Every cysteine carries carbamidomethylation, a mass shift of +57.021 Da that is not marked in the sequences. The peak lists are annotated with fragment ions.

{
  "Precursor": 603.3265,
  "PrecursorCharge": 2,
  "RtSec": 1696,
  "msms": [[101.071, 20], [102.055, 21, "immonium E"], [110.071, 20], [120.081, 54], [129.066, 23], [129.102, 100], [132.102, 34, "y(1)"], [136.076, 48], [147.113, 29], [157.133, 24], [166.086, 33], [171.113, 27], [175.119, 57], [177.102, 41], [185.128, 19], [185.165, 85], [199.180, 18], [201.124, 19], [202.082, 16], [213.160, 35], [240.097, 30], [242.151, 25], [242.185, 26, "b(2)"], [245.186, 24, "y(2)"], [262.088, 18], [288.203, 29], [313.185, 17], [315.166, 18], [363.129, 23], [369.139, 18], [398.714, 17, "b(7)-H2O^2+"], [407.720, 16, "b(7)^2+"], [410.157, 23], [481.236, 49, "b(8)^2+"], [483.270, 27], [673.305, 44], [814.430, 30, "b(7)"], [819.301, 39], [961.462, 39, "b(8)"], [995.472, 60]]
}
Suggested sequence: LKEEVTNM[Oxidation]II
P(correct): 90%
Mods: oxidation on M8; Chemical formula: C52H92N12O18S; Calculated monoisotopic mass: 1204.6373 Da; Error: +0.9 ppm; Explained intensity: 20%; Bonds covered: 4 of 9; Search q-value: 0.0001; Residues whose order the peaks leave open: L1-K2, E3-N7

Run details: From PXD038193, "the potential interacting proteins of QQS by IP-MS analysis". Origin (species): Arabidopsis thaliana. Experimental condition: material: anthers; time: flower stage 12-15; genotype: wild type; extract: anti-FLAG immunoprecipitation. The digestion used trypsin. The fragmentation method was HCD, and the measurements were made on LTQ.